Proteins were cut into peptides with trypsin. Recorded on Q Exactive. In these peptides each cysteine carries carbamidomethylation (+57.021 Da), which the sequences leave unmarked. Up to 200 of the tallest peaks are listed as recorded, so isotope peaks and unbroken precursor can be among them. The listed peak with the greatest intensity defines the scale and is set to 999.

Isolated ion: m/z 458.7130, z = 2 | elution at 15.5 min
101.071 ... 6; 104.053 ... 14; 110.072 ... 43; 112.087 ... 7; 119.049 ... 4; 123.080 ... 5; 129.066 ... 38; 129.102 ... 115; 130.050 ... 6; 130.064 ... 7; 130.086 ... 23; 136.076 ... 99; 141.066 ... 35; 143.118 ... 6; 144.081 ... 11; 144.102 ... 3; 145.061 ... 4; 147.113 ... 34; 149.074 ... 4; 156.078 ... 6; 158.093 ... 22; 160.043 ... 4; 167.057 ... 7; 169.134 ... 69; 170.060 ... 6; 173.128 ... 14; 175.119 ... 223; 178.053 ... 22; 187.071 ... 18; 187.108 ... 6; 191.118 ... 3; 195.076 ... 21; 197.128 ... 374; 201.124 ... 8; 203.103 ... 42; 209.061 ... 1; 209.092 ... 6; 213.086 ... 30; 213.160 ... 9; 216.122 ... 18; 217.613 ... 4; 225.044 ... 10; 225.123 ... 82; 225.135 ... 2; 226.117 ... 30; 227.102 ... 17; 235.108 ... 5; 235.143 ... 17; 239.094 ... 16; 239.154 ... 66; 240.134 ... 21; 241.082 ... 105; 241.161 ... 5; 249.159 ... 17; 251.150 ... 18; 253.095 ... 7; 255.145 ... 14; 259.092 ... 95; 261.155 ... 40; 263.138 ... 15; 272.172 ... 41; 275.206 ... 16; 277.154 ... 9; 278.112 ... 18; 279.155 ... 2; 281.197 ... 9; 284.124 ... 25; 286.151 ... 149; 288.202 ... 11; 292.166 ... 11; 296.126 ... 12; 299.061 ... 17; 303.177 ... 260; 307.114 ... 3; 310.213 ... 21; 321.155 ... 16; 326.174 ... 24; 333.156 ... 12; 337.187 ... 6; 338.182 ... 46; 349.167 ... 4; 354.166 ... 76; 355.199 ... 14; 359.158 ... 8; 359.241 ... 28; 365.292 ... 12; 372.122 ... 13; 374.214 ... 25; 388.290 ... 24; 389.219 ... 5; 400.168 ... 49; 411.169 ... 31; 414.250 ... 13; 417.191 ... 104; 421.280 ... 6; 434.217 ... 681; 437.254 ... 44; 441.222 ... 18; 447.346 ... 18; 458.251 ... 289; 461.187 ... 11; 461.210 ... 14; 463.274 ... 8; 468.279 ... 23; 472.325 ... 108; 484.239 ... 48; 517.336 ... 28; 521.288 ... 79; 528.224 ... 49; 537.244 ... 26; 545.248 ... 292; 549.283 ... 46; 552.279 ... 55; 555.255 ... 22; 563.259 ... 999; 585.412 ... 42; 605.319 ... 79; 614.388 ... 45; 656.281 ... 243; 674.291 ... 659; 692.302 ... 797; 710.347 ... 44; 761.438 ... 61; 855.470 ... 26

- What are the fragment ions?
  175.119  y1
303.177  y2
434.217  y3
563.259  y4
692.302  y5
225.123  b2
354.166  b3
158.093  y1-NH3
286.151  y2-NH3
417.191  y3-NH3
545.248  y4-H2O
674.291  y5-H2O
197.128  a2
326.174  a3
241.082  internal EE-H2O
259.092  internal EE
101.071  Imm-Q
104.053  Imm-M
112.087  Imm-R-NH3

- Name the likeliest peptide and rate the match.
  [Gln->pyro-Glu]-QIEEMQR (confidence 99%)

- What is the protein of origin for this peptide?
  Exostosin-2 (EXT2, Q93063), residues 384 to 390.

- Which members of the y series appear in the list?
  y1, y2, y3, y4 and y5.